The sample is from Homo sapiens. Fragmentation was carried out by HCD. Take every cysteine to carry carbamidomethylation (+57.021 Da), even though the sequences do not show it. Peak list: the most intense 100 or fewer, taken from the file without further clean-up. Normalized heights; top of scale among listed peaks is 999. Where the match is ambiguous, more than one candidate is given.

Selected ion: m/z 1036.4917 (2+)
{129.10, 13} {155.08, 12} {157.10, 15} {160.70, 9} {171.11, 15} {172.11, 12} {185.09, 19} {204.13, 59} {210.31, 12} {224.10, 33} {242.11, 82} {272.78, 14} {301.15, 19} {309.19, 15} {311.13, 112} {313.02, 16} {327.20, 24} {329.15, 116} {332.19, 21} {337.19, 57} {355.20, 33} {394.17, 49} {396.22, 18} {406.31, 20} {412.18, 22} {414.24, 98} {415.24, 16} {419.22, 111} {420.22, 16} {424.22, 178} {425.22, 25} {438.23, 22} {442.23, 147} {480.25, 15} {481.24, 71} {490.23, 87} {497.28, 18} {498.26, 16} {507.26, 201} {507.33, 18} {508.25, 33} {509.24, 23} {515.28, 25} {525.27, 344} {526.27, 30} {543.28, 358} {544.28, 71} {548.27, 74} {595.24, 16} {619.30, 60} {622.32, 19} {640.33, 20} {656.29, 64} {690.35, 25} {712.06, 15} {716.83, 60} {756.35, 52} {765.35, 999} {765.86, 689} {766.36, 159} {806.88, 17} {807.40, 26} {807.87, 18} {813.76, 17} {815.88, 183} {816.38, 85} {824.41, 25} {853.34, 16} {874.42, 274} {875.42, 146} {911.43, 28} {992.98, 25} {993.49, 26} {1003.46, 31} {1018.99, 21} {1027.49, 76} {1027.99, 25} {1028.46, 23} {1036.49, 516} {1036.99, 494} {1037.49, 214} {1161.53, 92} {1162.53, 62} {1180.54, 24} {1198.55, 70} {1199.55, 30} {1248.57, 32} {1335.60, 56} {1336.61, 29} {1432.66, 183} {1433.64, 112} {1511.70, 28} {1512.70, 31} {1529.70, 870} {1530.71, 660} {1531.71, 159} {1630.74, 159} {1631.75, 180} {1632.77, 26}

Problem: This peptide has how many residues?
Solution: 22 residues in total.

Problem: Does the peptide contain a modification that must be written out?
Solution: The answer is no.

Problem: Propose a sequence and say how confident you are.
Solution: SPGSITPPSSGTEPSAAESQGK
Confidence: confident, 99%
Runners-up: none

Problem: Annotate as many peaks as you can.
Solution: 129.10 (y_1-H2O) | 155.08 (PG internal) | 157.10 (a_2) | 185.09 (b_2) | 204.13 (y_2) | 224.10 (b_3-H2O) | 242.11 (b_3) | 301.15 (a_4) | 311.13 (b_4-H2O) | 329.15 (b_4) | 332.19 (y_3) | 355.20 (PGSI internal) | 414.24 (a_5) | 415.24 (a_5 13C) | 419.22 (y_4) | 424.22 (b_5-H2O) | 425.22 (b_5-H2O 13C) | 442.23 (b_5) | 515.28 (a_6) | 525.27 (b_6-H2O) | 526.27 (b_6-H2O 13C) | 543.28 (b_6) | 544.28 (b_6 13C) | 548.27 (y_5) | 619.30 (y_6) | 622.32 (b_7-H2O) | 640.33 (b_7) | 690.35 (y_7) | 716.83 (y_15 2+) | 756.35 (y_16-H2O 2+) | 765.35 (y_16 2+) | 765.86 (y_16 2+ 13C) | 766.36 (y_16 2+ 13C2) | 806.88 (y_17-H2O 2+) | 815.88 (y_17 2+) | 816.38 (y_17 2+ 13C) | 824.41 (b_9) | 874.42 (y_9) | 992.98 (y_21 2+) | 993.49 (y_21 2+ 13C) | 1003.46 (y_10) | 1027.49 (parent-H2O 2+) | 1027.99 (parent-H2O 2+ 13C) | 1036.49 (parent 2+) | 1036.99 (parent 2+ 13C) | 1037.49 (parent 2+ 13C2) | 1161.53 (y_12) | 1162.53 (y_12 13C) | 1180.54 (b_13-H2O) | 1198.55 (b_13) | 1199.55 (b_13 13C) | 1248.57 (y_13) | 1335.60 (y_14) | 1336.61 (y_14 13C) | 1432.66 (y_15) | 1511.70 (y_16-H2O) | 1512.70 (y_16-H2O 13C) | 1529.70 (y_16) | 1530.71 (y_16 13C) | 1531.71 (y_16 13C2) | 1630.74 (y_17) | 1631.75 (y_17 13C)

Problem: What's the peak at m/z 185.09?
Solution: The ion at m/z 185.09 is b_2, corresponding to the first 2 residues (SP), charge 1+.